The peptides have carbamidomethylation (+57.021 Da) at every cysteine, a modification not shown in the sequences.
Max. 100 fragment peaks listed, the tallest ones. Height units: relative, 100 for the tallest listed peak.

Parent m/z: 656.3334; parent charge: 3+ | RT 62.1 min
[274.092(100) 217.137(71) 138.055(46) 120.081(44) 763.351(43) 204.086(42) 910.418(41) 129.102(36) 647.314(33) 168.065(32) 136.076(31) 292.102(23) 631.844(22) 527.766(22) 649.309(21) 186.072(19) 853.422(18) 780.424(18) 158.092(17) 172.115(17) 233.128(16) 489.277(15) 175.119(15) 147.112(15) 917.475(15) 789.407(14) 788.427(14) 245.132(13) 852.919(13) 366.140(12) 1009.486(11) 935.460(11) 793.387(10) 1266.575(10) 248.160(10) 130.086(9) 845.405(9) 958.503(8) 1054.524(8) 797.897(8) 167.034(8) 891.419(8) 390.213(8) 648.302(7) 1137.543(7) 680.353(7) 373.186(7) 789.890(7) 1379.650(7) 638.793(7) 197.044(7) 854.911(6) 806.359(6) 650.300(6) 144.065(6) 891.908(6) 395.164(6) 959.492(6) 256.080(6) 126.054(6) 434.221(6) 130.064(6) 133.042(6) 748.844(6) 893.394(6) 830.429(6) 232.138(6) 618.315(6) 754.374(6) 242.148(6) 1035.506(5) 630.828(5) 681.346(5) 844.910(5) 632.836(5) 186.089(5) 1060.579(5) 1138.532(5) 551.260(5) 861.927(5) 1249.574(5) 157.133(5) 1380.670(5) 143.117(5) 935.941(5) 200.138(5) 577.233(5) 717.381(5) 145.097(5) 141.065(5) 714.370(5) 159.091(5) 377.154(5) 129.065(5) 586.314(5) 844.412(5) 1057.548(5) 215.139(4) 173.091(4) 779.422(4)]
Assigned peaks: {"immonium F": 120.081, "immonium C(cam)": 133.042, "y1-17": 158.092, "y1": 175.119, "a2": 217.137, "b2": 245.132, "b3": 373.186, "y3": 390.213, "y4": 489.277, "y5": 649.309, "y11-18^2+": 681.346, "y12^2+": 754.374, "y6": 763.351, "b13^2+": 789.407, "y13^2+": 797.897, "b7": 830.429, "y14-18^2+": 852.919, "y14-17^2+": 853.422, "y14^2+": 861.927, "y7-17": 893.394, "y7": 910.418, "b8": 958.503, "y8": 1009.486, "y9": 1137.543, "y10-17": 1249.574, "y10": 1266.575, "y11": 1379.650}
Sequences that fit: {"MIQSKLEQVFNCVNTR": "99%"}
Modified residues: only the fixed ones
Elemental formula: C83H139N25O26S2
Bond coverage: 13 of 15
Protein match: EGF-like domain-containing protein (LOC127374539, A0A8C4H5Z3)
Protein positions: 523-538
Taxon: Dicentrarchus labrax
Residues whose order the peaks leave open: M1-I2, N14-T15

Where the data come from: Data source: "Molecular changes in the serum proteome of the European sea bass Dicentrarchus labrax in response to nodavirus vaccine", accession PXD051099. The sample is from Dicentrarchus labrax. The digestion used trypsin. Instrument: Orbitrap Exploris 480.